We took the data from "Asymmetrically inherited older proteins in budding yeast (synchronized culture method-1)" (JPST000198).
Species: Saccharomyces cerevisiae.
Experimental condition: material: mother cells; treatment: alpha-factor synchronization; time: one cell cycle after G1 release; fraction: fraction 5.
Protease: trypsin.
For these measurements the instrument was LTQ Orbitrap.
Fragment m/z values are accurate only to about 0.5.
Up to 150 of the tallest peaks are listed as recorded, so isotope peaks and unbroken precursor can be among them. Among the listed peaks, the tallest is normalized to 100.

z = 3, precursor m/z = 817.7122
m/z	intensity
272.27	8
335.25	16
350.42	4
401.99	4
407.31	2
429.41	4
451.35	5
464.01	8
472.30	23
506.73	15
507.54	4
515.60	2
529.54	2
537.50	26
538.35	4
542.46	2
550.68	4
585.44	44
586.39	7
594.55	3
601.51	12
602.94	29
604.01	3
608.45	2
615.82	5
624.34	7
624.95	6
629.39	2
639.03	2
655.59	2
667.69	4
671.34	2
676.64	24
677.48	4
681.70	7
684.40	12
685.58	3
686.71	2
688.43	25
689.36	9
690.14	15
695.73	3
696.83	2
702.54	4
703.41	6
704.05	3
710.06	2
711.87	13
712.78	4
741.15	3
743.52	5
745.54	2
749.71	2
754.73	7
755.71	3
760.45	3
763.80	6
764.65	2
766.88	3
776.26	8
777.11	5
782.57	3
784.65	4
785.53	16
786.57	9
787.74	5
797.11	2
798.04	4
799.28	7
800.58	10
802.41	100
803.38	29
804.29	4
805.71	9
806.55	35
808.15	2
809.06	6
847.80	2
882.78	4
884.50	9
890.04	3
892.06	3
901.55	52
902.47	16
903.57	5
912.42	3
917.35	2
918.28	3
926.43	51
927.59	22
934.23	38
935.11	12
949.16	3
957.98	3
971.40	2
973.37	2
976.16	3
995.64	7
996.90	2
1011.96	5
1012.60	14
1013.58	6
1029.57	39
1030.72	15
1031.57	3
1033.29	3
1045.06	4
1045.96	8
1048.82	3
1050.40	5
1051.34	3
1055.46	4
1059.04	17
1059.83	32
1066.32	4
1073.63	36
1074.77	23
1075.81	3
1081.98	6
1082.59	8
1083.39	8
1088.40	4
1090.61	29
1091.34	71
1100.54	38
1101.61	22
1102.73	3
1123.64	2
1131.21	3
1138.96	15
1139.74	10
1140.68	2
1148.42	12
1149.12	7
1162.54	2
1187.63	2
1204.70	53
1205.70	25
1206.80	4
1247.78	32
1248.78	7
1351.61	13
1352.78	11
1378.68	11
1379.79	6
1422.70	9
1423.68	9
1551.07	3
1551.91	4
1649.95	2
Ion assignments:
mz,ion
802.41,y6
1204.70,b10
901.55,y7
926.43,b16(2+) or b8
585.44,b5
1029.57,y8
934.23,y15(2+)
1100.54,y9
1073.63,b9
1247.78,y10
602.94,b10(2+)
1090.61,y18(2+)
803.38,y6+i
537.50,b9(2+)
1205.70,b10+i
688.43,y5
676.64,b11(2+)
1074.77,b9+i
472.30,y3
1101.61,y9+i
1059.04,b18(2+)
785.53,a7
335.25,y2
902.47,y7+i
1030.72,y8+i
690.14,y11(2+)
1012.60,y8-NH3
1351.61,b11
711.87,b12(2+)
1148.42,y19(2+)
601.51,y4
684.40,b6
1352.78,b11+i
1378.68,y11
689.36,y5+i
1423.68,b12+i
884.50,y14(2+) or y7-NH3
1422.70,b12
1082.59,y9-H2O
776.26,b13(2+)
272.27,b2
586.39,b5+i
1248.78,y10+i
1013.58,y8-NH3+i
1379.79,y11+i
685.58,b6+i
1649.95,b14
Interpretation: RDPTDVELFMFAQVNSEHC(+57.02)R, probability 99%
Modifications: carbamidomethylation on C19
Calculated monoisotopic mass: 2450.1107 Da
Error: +1.7 ppm
Share of listed intensity explained: 64%
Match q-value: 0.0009
Protein: Phosphoribosylformylglycinamidine synthase (ADE6, P38972)
Residues: 236-255
Protein's organism: Saccharomyces cerevisiae
Precursor neutral mass: 2450.115 Da